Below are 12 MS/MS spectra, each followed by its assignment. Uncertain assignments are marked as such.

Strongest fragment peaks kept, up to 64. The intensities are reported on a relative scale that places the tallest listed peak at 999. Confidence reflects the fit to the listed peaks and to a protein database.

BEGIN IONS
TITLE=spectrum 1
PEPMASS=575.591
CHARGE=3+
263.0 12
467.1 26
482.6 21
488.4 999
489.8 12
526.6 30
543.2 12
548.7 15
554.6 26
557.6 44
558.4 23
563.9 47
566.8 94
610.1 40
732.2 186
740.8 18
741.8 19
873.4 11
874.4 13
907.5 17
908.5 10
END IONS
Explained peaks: y11++ 610.1 | y13++ 732.2 | y13+++ 488.4 | y14+++ 526.6
Leading candidate: FDPM(+15.99)GQQTC(+57.02)SAHPAR(+6.02) (confidence 30%) or anything else (confidence 70%)
Precursor neutral mass: 1723.751 Da

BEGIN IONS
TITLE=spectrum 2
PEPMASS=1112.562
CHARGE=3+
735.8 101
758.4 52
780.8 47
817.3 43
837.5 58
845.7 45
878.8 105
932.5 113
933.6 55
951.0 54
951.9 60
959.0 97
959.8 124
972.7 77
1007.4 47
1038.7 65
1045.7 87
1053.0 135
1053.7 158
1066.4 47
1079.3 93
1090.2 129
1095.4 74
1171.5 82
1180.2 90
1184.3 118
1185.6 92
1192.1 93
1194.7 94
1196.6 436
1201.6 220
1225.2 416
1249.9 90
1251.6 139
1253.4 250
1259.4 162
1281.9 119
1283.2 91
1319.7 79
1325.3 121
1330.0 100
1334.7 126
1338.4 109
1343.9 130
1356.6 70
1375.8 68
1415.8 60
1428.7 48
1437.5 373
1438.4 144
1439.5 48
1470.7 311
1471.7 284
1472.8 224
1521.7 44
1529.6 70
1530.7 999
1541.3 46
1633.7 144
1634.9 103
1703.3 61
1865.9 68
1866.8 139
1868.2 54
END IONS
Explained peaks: y10 1185.6 | y13 1470.7 | y13++ 735.8 | y14 1633.7 | y14++ 817.3 | y16++ 959.8 | y20++ 1184.3 | y23++ 1319.7 | b16 1865.9 | y9-H2O 1066.4 | y12-NH3 1356.6 | y16-H2O++ 951.0 | b8-NH3 837.5 | y13 isotope 1471.7
Leading candidate: EK(+4.03)IPIIVGDYGPMWVYPTSTFDC(+57.02)VVADPR(+6.02) (confidence 80%) or anything else (confidence 20%)
Precursor neutral mass: 3334.664 Da

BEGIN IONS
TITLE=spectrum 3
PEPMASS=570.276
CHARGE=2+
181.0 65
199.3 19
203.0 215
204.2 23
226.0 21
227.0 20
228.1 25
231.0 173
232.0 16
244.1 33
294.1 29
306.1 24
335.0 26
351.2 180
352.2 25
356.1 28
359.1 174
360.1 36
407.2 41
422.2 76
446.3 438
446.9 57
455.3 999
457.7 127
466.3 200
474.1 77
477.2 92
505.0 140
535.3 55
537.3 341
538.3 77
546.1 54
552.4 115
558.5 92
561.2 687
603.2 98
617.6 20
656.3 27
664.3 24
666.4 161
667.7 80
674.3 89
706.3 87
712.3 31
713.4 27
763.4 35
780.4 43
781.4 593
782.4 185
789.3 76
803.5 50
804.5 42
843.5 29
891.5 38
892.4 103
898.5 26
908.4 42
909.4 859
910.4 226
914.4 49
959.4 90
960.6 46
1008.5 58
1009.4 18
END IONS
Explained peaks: y1 181.0 | y2 294.1 | y3 351.2 | y4 466.3 | y5 537.3 | y6 666.4 | y7 781.4 | y8 909.4 | y8++ 455.3 | y9 1008.5 | y9++ 505.0 | b2 231.0 | b3 359.1 | b4 474.1 | b5 603.2 | b6 674.3 | b7 789.3 | b9 959.4 | y7-H2O 763.4 | y8-H2O 891.5 | y8-NH3 892.4 | b6-H2O 656.3 | a2 203.0 | a4 or y8-H2O++ 446.3 | parent-H2O++ 561.2 | y3 isotope 352.2 | b3 isotope 360.1 | y5 isotope 538.3 | y7 isotope 782.4 | y8 isotope 910.4 | y9 isotope 1009.4
Leading candidate: MVQDEADGIR(+6.02) (confidence 99%)
Modifications: a heavy SILAC label on R10
Molecular formula: C39[13C]6H76N14O18S
Bond coverage: 9 of 9
Protein: Sorting nexin-33 (SNX33, Q8WV41)
Location: 508-517
Precursor neutral mass: 1138.537 Da
Order not shown by the fragments: none

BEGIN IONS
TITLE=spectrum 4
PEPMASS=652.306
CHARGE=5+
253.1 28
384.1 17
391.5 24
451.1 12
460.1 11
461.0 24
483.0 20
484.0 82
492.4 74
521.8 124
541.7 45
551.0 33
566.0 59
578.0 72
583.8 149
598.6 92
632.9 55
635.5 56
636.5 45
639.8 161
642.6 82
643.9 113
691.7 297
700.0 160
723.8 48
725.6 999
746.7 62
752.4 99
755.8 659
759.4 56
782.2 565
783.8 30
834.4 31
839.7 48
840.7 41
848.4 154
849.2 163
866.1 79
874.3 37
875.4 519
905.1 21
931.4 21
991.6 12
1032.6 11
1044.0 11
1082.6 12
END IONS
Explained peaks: y7++ 461.0 | y10++ 643.9 | y11++ 725.6 | y12++ 782.2 | y13++ 875.4 | y13+++ 583.8 | b2 253.1 | b3 384.1 | b8++ 492.4 | b9++ 541.7 | b10++ 598.6 | b12++ 691.7 | b13++ 755.8 | b14++ 848.4 | b15++ 905.1 | y13-H2O++ 866.1
Leading candidate: DHMVTM(+15.99)HDVLDAQWLYDNHK(+4.03)DESYLR(+6.02) (confidence 90%) or DHM(+15.99)VTMHDVLDAQWLYDNHK(+4.03)DESYLR(+6.02) (confidence 10%)
Modifications: oxidation on M6, a SILAC label on K20 and a heavy SILAC label on R26
Molecular formula: C135[13C]6H203[2H]4N39O46S2
Bond coverage: 11 of 25
Protein: H/ACA ribonucleoprotein complex subunit DKC1 (DKC1, O60832)
Location: 258-283
Precursor neutral mass: 3256.494 Da
Order not shown by the fragments: D1-H2, V4-D8, D11-A12, D17-H19, K20-R26

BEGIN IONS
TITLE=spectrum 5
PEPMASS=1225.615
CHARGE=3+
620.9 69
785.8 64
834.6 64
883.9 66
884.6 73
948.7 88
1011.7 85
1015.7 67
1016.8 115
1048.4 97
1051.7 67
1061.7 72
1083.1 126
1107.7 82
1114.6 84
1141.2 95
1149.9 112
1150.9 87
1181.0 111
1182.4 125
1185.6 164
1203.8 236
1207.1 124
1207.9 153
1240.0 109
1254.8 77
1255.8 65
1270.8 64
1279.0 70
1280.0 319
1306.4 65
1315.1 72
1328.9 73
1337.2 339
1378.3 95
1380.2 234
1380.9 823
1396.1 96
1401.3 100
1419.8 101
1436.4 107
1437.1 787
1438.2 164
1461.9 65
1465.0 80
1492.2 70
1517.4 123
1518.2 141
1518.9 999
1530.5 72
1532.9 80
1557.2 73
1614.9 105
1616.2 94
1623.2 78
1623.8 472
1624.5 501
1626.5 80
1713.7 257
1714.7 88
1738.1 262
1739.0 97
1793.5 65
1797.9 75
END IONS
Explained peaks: y9 1048.4 | y24++ 1280.0 | y25++ 1337.2 | y26++ 1380.9 | y28++ 1518.9 | y30++ 1624.5 | b32++ 1713.7
Leading candidate: VVDNPIYLSDMGAALTGAESHELQDVLEETNIPK(+6.02) (confidence 75%) or anything else (confidence 25%)
Precursor neutral mass: 3673.823 Da

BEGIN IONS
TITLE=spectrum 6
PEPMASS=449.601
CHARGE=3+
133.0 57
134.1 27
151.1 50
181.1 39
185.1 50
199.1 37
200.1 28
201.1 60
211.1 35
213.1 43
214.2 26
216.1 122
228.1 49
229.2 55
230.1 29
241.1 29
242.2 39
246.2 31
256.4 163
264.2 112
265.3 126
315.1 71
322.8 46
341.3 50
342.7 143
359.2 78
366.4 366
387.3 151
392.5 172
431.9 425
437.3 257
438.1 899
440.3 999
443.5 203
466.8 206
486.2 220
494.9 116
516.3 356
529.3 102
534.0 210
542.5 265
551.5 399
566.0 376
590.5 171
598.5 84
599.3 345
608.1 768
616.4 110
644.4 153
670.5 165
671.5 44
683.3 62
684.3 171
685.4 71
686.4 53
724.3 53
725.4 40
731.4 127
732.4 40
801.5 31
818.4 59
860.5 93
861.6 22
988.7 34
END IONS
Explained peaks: y1 151.1 | y2 264.2 | y3++ 201.1 | y4 529.3 | y4++ 265.3 | y5 644.4 | y5++ 322.8 | y6 731.4 | y6++ 366.4 | y7 860.5 | y8++ 494.9 | y9++ 551.5 | y10++ 608.1 | b3 359.2 | b5 616.4 | b7 818.4 | b10++ 599.3 | b2-H2O 228.1 | b2-NH3 229.2 | b3-H2O 341.3 | b9++ or y9-H2O++ 542.5 | y6 isotope 732.4 | y7 isotope 861.6
Leading candidate: K(+4.03)LIQESDQHLK(+4.03) (confidence 99%)
Modifications: a SILAC label on K1 and a SILAC label on K11
Molecular formula: C58H91[2H]8N17O19
Bond coverage: 10 of 10
Protein: Transcription elongation regulator 1 (TCERG1, O14776)
Location: 1035-1045
Precursor neutral mass: 1345.781 Da
Order not shown by the fragments: none

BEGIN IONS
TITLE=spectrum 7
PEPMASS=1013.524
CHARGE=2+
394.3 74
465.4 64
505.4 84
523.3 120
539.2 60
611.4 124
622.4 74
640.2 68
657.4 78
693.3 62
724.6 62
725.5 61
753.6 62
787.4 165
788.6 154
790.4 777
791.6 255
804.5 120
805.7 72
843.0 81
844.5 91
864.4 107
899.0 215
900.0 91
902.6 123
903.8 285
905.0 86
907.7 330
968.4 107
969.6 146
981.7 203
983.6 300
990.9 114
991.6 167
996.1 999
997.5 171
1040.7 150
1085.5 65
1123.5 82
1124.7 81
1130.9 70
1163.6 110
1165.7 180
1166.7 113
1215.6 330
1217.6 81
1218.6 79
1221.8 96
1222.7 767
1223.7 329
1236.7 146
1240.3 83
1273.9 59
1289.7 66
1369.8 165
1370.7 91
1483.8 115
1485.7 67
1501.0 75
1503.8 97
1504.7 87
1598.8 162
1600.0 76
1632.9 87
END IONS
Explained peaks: y4 394.3 | y5 523.3 | y6 622.4 | y7 693.3 | y8 790.4 | y9 903.8 | y11 1165.7 | y12 1222.7 | y13 1369.8 | y14 1483.8 | y15 1598.8 | y16++ 864.4 | y17++ 907.7 | b6 657.4 | b7 804.5 | b10 1123.5 | b11 1236.7 | b14 1503.8 | b15 1632.9 | y5-H2O 505.4 | b6-NH3 640.2 | b7-NH3 787.4 | b8-NH3 844.5 | b9-NH3 991.6 | b14-H2O 1485.7 | y8 isotope 791.6 | b7 isotope 805.7 | y9 isotope 905.0 | y11 isotope 1166.7 | y12 isotope 1223.7 | y13 isotope 1370.7 | b14 isotope 1504.7
Leading candidate: LVSQDNFGFDLPAVEAATK(+4.03) (confidence 99%)
Modifications: a SILAC label on K19
Molecular formula: C91H136[2H]4N22O30
Bond coverage: 13 of 18
Protein: Spectrin beta chain, non-erythrocytic 1 (SPTBN1, Q01082)
Location: 444-462
Precursor neutral mass: 2025.033 Da
Order not shown by the fragments: L1-V2, F9-D10, A16-K19

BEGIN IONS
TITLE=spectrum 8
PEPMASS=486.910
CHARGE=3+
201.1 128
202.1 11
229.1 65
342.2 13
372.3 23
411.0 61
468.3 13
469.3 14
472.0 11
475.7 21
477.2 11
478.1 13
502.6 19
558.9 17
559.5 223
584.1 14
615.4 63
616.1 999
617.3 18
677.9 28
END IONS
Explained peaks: y5++ 372.3 | y8++ 559.5 | y9++ 616.1 | y9+++ 411.0 | b2 229.1 | a2 201.1
Leading candidate: DIINM(+15.99)LFYHDR(+6.02) (confidence 85%) or anything else (confidence 15%)
Modifications: oxidation on M5 and a heavy SILAC label on R11
Molecular formula: C59[13C]6H97N17O19S
Bond coverage: 3 of 10
Protein: Glycogen phosphorylase, liver form (PYGL, P06737)
Location: 761-771
Precursor neutral mass: 1457.708 Da
Order not shown by the fragments: D1-I2, N4-L6, F7-R11

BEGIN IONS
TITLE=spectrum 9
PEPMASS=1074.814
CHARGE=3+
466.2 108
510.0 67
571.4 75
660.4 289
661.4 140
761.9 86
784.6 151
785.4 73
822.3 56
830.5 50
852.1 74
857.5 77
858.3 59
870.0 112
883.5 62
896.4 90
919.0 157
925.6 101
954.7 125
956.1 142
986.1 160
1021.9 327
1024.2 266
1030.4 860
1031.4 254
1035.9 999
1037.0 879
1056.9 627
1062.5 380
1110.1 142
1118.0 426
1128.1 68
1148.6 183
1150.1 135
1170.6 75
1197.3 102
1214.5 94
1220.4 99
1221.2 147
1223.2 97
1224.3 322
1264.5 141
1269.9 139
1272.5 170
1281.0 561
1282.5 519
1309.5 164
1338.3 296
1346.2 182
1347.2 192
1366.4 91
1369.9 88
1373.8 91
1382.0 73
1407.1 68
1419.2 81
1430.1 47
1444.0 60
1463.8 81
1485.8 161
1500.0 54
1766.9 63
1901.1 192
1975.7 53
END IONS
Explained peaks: y11++ 466.2 | y23++ 919.0 | y33++ 1347.2 | y35+++ 956.1 | b15 1224.3 | b21++ 896.4 | b27++ 1118.0 | b31++ 1281.0 | b32++ 1309.5 | b36+++ 986.1 | b38+++ 1024.2 | y33-H2O++ 1338.3 | y34-H2O++ 1373.8 | b24-NH3 1975.7 | b30-H2O++ 1214.5 | b31-NH3++ or b31-H2O++ 1272.5
Leading candidate: DGQGTAGGHGSGGGQR(+6.02)PGGGHGSGGGQGPGDGHGSGGGK(+6.02) (confidence 90%)
Modifications: a heavy SILAC label on R16 and a heavy SILAC label on K39
Molecular formula: C111[13C]12H188N52O51
Bond coverage: 11 of 38
Protein: Insulin receptor substrate 4 (IRS4, O14654)
Location: 548-586
Precursor neutral mass: 3221.420 Da
Order not shown by the fragments: D1-G4, T5-A6, G7-Q15, P17-H21, G22-Q27, P29-D31, H33-G36

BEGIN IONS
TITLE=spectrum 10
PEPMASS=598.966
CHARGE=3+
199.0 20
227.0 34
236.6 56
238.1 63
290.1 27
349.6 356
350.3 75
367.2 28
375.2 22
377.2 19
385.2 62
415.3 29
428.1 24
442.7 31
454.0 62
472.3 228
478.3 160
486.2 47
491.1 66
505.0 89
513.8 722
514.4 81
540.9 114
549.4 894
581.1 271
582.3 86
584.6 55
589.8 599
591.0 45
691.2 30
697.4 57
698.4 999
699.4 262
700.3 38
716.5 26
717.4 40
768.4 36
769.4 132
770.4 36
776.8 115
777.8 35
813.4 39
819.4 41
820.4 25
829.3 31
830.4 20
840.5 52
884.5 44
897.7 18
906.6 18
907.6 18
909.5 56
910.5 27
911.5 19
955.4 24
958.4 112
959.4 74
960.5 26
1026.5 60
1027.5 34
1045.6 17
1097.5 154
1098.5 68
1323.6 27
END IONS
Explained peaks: y3 375.2 | y4 472.3 | y6 698.4 | y6++ 349.6 | y7 769.4 | y7++ 385.2 | y8 840.5 | b5 486.2 | b10 813.4 | b11 884.5 | b11++ 442.7 | b12 955.4 | b12++ 478.3 | b13 1026.5 | b13++ 513.8 | b14 1097.5 | b14++ 549.4 | b16 1323.6 | b13-H2O++ 505.0 | y6 isotope 699.4 | y7 isotope 770.4 | b13 isotope 1027.5 | b14 isotope 1098.5
Leading candidate: GDNQAGGAAAAAAAPEPPPR(+6.02) (confidence 90%)
Modifications: a heavy SILAC label on R20
Molecular formula: C68[13C]6H117N25O27
Bond coverage: 8 of 19
Protein: Insulin receptor substrate 4 (IRS4, O14654)
Location: 1199-1218
Precursor neutral mass: 1793.876 Da
Order not shown by the fragments: G1-A5, G6-A10, P15-E16, P18-R20

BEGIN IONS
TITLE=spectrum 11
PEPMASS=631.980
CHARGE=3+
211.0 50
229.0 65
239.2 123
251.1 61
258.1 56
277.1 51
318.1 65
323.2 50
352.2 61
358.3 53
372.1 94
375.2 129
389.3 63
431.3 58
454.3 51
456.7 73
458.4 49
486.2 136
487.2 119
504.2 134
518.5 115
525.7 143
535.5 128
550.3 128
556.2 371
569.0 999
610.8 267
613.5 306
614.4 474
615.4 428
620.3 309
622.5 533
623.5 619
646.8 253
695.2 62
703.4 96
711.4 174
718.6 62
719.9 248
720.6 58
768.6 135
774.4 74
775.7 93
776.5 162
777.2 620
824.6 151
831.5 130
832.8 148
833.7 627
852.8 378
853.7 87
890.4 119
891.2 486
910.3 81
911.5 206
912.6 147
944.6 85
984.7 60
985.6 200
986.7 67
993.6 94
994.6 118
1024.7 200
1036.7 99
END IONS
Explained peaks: y11++ 646.8 | y12++ 719.9 | y13++ 777.2 | y13+++ 518.5 | y14++ 833.7 | y14+++ 556.2 | y15++ 891.2 | b2 229.0 | b10++ 569.0 | y14-H2O++ 824.6 | b2-H2O 211.0 | b11-H2O++ 610.8
Leading candidate: IDINM(+15.99)SGFNETDDLK(+4.03)R(+6.02) (confidence 40%) or anything else (confidence 60%)
Precursor neutral mass: 1892.918 Da

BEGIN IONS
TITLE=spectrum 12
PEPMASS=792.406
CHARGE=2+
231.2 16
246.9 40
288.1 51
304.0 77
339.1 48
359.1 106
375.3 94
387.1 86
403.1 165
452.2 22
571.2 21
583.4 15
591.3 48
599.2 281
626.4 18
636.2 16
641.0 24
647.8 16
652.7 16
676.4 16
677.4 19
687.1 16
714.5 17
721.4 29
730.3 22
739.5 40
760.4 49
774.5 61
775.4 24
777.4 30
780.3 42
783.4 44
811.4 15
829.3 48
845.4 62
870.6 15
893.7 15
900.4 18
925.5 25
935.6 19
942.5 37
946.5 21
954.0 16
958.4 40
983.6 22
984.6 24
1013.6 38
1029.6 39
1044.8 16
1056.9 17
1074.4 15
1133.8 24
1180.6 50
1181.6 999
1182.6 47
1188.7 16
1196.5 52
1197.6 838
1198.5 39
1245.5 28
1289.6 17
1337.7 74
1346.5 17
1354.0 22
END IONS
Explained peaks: y3 339.1 | y4 452.2 | y5 583.4 | y6 730.3 | y7 845.4 | y8 958.4 | y9 1029.6 | y11 1197.6 | y11++ 599.2 | b3 288.1 | b4 387.1 | b8 739.5 | b12 1245.5 | y11-NH3 1180.6 | b8-H2O 721.4 | b10-H2O 983.6 | a4 359.1 | parent-H2O++ 783.4 | y11 isotope 1198.5
Leading candidate: MVGVPAALDM(+15.99)MLTGR(+6.02) (confidence 85%) or M(+15.99)VGVPAALDMMLTGR(+6.02) (confidence 10%)
Modifications: oxidation on M10 and a heavy SILAC label on R15
Molecular formula: C60[13C]6H116N18O20S3
Bond coverage: 9 of 14
Protein: Trifunctional enzyme subunit alpha, mitochondrial (HADHA, P40939)
Location: 191-205
Precursor neutral mass: 1582.797 Da
Order not shown by the fragments: M1-G3, P5-A6, T13-R15

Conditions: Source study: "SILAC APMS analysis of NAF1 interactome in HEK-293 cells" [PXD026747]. The sample under study is from Homo sapiens. The digest was prepared with trypsin. What were the spectra measured on? LTQ Orbitrap Elite. Fragment m/z values are accurate only to about 0.5.